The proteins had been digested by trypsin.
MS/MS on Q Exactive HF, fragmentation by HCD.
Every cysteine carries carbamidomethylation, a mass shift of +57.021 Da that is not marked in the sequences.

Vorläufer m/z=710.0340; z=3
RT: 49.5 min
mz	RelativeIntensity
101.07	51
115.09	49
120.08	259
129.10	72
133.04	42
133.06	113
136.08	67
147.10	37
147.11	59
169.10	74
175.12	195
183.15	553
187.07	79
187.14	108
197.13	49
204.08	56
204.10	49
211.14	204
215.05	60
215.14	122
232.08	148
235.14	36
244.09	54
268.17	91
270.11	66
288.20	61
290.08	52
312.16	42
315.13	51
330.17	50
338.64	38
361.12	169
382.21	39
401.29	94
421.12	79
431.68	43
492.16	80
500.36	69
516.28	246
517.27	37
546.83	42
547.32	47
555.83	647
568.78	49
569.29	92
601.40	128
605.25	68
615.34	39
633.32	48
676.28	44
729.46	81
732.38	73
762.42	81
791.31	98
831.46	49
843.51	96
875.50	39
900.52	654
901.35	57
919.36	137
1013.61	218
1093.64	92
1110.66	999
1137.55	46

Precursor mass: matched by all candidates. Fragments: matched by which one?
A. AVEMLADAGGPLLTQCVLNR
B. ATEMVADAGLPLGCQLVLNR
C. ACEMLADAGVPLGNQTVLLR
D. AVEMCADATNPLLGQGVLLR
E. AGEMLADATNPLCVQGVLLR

C, that is, ACEMLADAGVPLGNQTVLLR. In terms of matched b and y ions, the counts are 1 for A, 1 for B, 18 for C, 4 for D and 4 for E.

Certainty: firm
Annotated peaks: 101.07 (imm(Q)); 133.04 (imm(C(cam))); 175.12 (y1); 183.15 (PL-CO internal); 187.07 (AD internal); 197.13 (VP internal); 204.08 (a2); 211.14 (PL internal); 232.08 (b2); 244.09 (DAG internal); 268.17 (PLG internal); 288.20 (y2); 290.08 (CE internal); 315.13 (ADAG internal); 361.12 (b3); 382.21 (PLGN internal); 401.29 (y3); 421.12 (CEM internal); 492.16 (b4); 500.36 (y4); 546.83 (y10-H2O++); 547.32 (y10-NH3++); 555.83 (y10++); 601.40 (y5); 605.25 (b5); 676.28 (b6); 729.46 (y6); 791.31 (b7); 843.51 (y7); 900.52 (y8); 901.35 (b9-H2O); 919.36 (b9); 1013.61 (y9); 1093.64 (y10-NH3); 1110.66 (y10)
Looks chimeric with: LTLDTIFVPNTGK (2+), giving 147.11 (y1); 215.14 (b2); 516.28 (y5); 615.34 (y6); 762.42 (y7); 875.50 (y8)